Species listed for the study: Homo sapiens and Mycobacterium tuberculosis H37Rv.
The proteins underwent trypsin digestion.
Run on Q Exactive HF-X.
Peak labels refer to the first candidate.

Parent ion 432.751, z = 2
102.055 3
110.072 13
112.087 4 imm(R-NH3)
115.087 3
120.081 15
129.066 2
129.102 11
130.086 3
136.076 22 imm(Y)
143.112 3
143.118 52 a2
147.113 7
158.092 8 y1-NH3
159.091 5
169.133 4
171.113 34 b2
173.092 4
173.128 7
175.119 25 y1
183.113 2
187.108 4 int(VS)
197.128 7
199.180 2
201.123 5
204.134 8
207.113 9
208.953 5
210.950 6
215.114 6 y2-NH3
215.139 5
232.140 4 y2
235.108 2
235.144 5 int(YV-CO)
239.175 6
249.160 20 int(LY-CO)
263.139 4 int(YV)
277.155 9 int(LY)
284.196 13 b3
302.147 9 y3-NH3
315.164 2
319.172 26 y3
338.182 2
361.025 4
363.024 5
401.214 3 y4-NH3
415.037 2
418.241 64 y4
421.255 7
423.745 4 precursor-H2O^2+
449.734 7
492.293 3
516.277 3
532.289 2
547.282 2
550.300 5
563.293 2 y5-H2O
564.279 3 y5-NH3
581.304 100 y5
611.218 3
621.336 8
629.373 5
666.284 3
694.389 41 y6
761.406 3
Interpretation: GLLYVSGR, probability 99%
Formula: C39H65N11O11; Cleavages seen: 6 of 7; Order not fixed by the main ion series: G1-L2